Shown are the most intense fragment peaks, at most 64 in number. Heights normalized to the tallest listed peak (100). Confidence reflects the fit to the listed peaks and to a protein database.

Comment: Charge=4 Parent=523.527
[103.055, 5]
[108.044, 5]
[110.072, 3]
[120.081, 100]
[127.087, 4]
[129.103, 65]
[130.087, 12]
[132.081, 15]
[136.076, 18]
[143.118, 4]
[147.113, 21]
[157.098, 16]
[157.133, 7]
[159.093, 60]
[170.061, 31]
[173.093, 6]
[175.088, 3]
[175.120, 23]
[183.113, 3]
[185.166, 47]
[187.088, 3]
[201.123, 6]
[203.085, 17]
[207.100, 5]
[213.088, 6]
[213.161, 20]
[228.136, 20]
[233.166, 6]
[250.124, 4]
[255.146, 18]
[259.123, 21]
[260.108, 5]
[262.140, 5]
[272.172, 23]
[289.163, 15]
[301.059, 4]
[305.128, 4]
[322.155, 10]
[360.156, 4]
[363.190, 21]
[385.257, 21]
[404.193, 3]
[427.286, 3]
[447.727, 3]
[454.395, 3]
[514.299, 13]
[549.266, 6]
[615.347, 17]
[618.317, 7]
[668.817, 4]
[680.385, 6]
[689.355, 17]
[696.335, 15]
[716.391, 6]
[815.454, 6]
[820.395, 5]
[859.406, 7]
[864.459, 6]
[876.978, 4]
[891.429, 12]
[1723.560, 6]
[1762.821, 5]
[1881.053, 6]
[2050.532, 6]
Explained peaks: 175.12 is y1 +R | 272.17 is y2 +P | 385.26 is y3 +L | 514.30 is y4 +E | 615.35 is y5 +T | 716.39 is y6 +T | 815.45 is y7 +V | 213.16 is b2 +VI | 255.15 is y2-17 | 185.17 is a2 | 360.16 is int. FPD | 120.08 is F immonium
Assignment: VIFPDADNFKEVTTELPR - very likely, 90%
PTMs: none | Theoretical neutral mass: 2090.0684 Da | Bonds covered: 8 of 17 | From protein: Electron transport complex, RnfABCDGE type, G subunit (rnfG, A0A0B7GRV7) | Precursor neutral mass: 2090.079 Da | Order not shown by the fragments: V1-I2, F3-E11

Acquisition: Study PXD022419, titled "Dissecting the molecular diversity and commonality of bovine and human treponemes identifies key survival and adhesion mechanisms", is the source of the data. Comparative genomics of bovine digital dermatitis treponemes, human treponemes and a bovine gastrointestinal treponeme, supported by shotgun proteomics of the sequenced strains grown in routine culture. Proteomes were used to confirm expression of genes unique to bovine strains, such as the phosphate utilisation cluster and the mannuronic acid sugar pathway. Sample details: material: cell pellet. Digestion of the proteins employed trypsin. MS instrument: Q Exactive.